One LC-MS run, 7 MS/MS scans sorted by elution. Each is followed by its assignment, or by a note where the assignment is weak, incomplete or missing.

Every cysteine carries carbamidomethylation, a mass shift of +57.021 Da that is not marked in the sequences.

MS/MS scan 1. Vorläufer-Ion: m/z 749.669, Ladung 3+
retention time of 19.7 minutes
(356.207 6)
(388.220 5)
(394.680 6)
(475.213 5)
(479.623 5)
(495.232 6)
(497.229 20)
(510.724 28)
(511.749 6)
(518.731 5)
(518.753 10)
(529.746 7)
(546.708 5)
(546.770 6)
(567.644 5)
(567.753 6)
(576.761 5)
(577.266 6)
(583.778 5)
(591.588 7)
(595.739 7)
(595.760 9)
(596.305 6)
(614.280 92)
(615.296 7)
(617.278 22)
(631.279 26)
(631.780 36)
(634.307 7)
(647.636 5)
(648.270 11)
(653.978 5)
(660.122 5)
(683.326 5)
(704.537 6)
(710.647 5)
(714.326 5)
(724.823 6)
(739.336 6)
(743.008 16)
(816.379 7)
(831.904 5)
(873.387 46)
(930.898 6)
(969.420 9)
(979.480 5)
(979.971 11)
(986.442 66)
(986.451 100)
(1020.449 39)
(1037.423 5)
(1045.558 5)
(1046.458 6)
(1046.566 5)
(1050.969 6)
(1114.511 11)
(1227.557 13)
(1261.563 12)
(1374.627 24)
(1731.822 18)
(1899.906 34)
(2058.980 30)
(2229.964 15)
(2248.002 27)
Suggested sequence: no reliable match

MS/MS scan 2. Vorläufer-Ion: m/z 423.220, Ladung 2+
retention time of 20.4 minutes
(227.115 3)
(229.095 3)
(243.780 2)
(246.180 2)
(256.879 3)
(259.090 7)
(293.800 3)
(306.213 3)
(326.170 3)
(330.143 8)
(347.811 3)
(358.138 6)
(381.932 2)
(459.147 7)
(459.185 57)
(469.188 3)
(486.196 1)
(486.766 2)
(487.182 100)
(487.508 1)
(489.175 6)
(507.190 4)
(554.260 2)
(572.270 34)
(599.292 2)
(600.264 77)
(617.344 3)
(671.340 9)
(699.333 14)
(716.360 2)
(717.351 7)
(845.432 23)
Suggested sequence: no confident match

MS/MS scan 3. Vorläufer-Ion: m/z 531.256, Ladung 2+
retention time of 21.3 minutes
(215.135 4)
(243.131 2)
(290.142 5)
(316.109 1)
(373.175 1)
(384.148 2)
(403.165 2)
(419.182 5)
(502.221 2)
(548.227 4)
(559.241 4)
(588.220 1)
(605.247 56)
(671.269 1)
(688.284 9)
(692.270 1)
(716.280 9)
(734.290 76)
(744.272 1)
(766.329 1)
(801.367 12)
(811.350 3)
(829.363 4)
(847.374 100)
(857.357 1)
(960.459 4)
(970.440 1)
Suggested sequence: none found

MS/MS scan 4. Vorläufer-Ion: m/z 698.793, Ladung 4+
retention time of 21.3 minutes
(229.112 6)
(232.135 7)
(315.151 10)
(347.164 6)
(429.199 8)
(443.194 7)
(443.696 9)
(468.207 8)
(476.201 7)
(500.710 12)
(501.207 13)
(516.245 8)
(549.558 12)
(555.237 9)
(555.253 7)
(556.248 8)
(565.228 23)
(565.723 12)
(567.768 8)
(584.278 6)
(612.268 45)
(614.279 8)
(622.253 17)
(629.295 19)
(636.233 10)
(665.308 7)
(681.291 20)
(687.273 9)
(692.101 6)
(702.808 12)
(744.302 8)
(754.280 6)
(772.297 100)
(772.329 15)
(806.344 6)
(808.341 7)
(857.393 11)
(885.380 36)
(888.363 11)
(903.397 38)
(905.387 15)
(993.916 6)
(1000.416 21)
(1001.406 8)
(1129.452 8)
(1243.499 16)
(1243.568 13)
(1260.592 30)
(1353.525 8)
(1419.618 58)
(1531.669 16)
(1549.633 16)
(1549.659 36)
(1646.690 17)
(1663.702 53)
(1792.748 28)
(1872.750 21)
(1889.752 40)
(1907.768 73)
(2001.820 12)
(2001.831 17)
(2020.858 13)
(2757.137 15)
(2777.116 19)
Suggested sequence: no confident match

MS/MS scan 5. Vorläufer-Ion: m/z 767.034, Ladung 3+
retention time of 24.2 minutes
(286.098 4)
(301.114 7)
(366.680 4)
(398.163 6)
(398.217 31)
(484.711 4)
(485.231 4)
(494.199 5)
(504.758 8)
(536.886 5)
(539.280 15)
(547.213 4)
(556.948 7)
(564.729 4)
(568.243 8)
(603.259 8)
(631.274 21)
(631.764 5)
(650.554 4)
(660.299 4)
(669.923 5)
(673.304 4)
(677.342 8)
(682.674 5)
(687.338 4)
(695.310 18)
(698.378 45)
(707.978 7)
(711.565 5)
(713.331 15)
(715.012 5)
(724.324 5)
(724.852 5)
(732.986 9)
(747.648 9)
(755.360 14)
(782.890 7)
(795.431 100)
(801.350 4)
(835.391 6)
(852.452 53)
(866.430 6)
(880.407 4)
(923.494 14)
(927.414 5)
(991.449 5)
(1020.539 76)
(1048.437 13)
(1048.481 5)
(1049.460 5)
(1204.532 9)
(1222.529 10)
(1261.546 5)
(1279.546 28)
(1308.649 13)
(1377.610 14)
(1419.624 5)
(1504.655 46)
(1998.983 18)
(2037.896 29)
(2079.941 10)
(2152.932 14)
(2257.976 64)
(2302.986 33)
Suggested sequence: no confident match

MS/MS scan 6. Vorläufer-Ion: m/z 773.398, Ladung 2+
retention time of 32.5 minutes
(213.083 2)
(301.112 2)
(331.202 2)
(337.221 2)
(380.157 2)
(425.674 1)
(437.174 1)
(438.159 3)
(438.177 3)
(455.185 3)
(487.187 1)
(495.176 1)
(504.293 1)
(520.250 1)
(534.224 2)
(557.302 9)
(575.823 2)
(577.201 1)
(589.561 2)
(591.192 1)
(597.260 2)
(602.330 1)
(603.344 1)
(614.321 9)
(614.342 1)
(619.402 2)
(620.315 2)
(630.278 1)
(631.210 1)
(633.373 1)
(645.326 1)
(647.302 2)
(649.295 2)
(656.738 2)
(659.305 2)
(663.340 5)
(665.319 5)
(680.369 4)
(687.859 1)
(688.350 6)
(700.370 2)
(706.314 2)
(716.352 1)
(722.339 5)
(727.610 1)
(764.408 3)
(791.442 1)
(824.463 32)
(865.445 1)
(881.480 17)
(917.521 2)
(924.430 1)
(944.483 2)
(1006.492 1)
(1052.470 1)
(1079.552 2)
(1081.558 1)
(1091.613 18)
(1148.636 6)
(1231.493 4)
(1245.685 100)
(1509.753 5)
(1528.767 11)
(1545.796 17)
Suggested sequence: no peptide assigned

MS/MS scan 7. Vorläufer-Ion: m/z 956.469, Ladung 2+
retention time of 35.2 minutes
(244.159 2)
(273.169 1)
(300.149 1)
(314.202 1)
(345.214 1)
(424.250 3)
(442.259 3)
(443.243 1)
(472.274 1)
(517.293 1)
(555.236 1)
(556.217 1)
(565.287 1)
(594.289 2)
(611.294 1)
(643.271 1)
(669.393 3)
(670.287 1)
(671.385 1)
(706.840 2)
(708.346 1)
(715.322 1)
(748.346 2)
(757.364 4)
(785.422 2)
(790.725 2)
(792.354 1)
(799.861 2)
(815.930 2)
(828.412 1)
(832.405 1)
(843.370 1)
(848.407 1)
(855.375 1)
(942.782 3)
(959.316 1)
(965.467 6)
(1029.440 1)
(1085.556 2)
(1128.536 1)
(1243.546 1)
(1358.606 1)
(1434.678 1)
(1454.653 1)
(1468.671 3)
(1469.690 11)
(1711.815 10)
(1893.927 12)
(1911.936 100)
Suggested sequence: not identified

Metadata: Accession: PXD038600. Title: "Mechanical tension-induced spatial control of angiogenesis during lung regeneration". Species sampled: Mus musculus. The study asks how altered mechanical forces after unilateral pneumonectomy spatially control blood vessel formation during mouse lung regrowth. Extracellular matrix was isolated from proximal and peripheral lung regions of sham-operated and pneumonectomy-treated mice (three each) and profiled by proteomics. Conditions of this sample: strain: C57BL/6; material: lung; extract: extracellular matrix. enzyme=trypsin. The instrument in this experiment was Q Exactive HF.